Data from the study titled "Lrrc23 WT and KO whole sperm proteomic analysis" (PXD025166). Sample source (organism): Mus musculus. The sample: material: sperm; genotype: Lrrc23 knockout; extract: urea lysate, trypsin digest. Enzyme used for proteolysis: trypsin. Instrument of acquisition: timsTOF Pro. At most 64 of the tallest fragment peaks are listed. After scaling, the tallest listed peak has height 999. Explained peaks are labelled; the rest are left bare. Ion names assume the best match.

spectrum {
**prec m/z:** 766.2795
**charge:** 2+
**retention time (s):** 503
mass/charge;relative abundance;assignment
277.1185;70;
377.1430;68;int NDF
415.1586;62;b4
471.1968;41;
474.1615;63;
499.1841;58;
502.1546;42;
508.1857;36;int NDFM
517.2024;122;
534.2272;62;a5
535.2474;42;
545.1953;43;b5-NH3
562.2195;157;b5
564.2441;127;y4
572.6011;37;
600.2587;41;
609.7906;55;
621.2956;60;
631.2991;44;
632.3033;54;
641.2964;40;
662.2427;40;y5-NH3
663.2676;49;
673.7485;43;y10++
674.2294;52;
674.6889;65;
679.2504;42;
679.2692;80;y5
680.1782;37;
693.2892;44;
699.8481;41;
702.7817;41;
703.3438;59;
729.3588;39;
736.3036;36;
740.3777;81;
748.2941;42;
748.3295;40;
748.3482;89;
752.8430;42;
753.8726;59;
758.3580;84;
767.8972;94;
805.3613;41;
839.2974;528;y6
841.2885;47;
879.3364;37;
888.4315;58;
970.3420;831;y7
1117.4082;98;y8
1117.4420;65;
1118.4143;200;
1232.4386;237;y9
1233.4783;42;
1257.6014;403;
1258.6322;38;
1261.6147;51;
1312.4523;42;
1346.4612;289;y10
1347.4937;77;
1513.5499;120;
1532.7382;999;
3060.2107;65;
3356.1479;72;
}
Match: (+57.02)-GANDFMC(+57.02)DEMER
P(correct): 0.65
Precursor neutral mass: 1530.544 Da